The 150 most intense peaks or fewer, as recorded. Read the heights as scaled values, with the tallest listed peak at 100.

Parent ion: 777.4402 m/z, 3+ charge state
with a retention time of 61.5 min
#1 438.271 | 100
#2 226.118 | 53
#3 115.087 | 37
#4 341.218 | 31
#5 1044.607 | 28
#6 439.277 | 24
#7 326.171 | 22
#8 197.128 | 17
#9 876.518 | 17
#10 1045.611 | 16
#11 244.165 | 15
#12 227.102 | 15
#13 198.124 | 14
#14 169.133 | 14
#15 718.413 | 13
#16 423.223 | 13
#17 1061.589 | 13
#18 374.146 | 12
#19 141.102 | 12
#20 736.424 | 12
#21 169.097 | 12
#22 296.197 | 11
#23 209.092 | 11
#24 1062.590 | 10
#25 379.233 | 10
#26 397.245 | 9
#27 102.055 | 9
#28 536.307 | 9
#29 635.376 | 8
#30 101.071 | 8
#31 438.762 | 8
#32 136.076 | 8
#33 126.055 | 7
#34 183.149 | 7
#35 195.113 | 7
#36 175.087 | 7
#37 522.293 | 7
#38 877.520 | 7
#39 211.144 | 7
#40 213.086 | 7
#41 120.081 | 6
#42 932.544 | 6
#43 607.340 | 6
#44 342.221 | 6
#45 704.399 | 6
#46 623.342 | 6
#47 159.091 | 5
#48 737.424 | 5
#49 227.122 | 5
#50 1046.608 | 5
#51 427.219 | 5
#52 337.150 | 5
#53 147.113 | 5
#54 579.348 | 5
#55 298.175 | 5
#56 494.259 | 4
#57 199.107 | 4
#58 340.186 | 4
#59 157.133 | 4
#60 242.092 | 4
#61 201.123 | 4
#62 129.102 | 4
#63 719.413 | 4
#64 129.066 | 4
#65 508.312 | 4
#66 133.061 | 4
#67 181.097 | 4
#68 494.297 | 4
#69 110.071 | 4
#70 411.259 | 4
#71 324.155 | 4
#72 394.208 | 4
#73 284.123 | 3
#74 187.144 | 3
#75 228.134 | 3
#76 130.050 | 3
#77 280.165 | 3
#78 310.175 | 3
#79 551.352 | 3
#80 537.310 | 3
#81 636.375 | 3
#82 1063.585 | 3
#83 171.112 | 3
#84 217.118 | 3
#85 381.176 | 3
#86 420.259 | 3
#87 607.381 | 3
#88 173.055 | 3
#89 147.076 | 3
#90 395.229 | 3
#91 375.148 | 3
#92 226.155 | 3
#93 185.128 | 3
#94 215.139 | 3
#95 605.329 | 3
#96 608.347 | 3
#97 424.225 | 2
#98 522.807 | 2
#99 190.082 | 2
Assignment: LPEPVVTPVEPQPAPDLLPPPK
Match confidence: very high, 99%
Molecular formula: C110H176N24O31
Theoretical neutral mass: 2329.2933 Da
Intensity explained: 59%
Precursor neutral mass: 2329.299 Da
Residues the ladder does not order: L1-P2, P4-V5, P8-V9, P11-Q12, P13-A14, P15-L17
Explained peaks:
| m/z | ion |
|---|---|
| 101.071 | immonium Q |
| 102.055 | immonium E |
| 129.102 | y1-18 |
| 147.113 | y1 |
| 171.112 | y3^2+ |
| 183.149 | a2 |
| 211.144 | b2 |
| 226.155 | y2-18 |
| 244.165 | y2 |
| 280.165 | VTP-18 internal |
| 284.123 | APD internal |
| 296.197 | PVV internal |
| 298.175 | VTP internal |
| 324.155 | PEP internal |
| 326.171 | EPV internal |
| 340.186 | b3 |
| 341.218 | y3 |
| 342.221 | y3 isotope |
| 381.176 | PAPD internal |
| 394.208 | PQPA internal |
| 397.245 | PVVT internal |
| 420.259 | y4-18 |
| 423.223 | PEPV internal |
| 424.225 | PEPV internal isotope |
| 427.219 | TPVE internal |
| 438.271 | y4 |
| 438.762 | y8^2+ |
| 439.277 | y4 isotope |
| 494.259 | PAPDL internal |
| 494.297 | PVVTP internal |
| 508.312 | a5 |
| 522.293 | PEPVV internal |
| 522.807 | y10^2+ |
| 536.307 | b5 |
| 537.310 | b5 isotope |
| 551.352 | y5 |
| 607.381 | a6 |
| 623.342 | PEPVVT internal |
| 635.376 | b6 |
| 636.375 | b6 isotope |
| 718.413 | b7-18 |
| 719.413 | b7-18 isotope |
| 736.424 | b7 |
| 737.424 | b7 isotope |
| 876.518 | y8 |
| 877.520 | y8 isotope |
| 932.544 | b9 |
| 1044.607 | y10 |
| 1045.611 | y10 isotope |
| 1046.608 | y10 2nd isotope |
| 1061.589 | b10 |
| 1062.590 | b10 isotope |
| 1063.585 | b10 2nd isotope |

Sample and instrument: Organism of origin: Synechococcus elongatus PCC 7942 = FACHB-805. The sample: strain: PCC 7942; material: isolated thylakoid membranes; genotype: wild type; medium: BG11; treatment: growth light (40 µmol photons m-2 s-1); time: 14 days. Proteins were subjected to digestion with trypsin. Spectra were acquired on Q Exactive.